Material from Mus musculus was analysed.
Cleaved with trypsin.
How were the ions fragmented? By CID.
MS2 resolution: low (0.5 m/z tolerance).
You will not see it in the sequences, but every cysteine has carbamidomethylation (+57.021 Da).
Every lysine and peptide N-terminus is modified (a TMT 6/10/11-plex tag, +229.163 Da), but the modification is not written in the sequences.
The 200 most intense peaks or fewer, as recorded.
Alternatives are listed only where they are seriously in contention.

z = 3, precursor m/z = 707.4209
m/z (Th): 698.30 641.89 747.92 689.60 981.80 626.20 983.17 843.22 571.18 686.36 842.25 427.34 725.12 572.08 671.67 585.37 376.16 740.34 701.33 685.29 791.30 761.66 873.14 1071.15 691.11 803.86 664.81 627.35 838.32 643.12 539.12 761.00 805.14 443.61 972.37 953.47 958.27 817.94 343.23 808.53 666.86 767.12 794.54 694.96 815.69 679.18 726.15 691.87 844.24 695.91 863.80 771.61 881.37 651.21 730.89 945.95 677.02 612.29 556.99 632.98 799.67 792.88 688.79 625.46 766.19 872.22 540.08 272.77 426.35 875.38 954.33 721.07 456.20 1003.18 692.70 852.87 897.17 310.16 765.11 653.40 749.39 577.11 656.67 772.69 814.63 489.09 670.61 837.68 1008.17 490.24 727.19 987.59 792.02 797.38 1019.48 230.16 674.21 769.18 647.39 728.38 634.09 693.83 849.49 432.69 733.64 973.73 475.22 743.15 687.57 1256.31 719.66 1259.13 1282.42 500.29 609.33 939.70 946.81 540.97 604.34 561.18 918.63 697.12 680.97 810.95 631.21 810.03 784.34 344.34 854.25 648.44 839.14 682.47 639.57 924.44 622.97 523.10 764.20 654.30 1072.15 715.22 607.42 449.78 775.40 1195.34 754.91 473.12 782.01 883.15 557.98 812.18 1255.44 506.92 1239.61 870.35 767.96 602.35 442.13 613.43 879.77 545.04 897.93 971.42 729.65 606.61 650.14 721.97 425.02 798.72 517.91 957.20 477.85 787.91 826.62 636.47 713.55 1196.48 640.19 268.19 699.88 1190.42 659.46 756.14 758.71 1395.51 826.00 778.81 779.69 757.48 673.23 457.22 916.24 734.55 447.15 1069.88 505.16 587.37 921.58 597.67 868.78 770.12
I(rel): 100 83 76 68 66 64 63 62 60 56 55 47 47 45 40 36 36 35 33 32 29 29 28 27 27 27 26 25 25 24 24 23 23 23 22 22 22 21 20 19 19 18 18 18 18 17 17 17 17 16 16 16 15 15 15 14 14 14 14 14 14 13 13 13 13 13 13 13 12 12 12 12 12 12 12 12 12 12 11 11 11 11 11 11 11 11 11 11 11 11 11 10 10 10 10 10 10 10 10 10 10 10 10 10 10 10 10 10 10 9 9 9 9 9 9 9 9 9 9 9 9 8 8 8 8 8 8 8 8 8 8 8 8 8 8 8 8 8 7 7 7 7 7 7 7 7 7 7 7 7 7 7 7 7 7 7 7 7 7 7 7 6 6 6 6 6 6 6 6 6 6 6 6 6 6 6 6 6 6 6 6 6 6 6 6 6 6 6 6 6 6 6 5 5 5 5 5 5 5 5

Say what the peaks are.
y1+ +K (376.16), y2+ +Y (539.12), y3+ +S (626.20), y4+ +V (725.12), y5+ +I (838.32), y8++ +LGI (561.18), y10++ +EI (682.47), y13++ +ANR (852.87), y14++ +G (881.37), b7++ (500.29), b8++ +L (556.99), b9++ +G (585.37), b10++ +I (641.89), b11++ +I (698.30), b12++ +V (747.92), b13++ +S (791.30), precursor-H2O+++ (701.33), y3+ isotope (627.35), y4+ isotope (726.15), y5+ isotope (839.14)

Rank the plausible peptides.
{"EGANREILGIIVSYK": "99%"}

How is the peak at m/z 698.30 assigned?
For m/z 698.30, the assignment is b11++: the first 11 residues (EGANREILGII), charge 2+.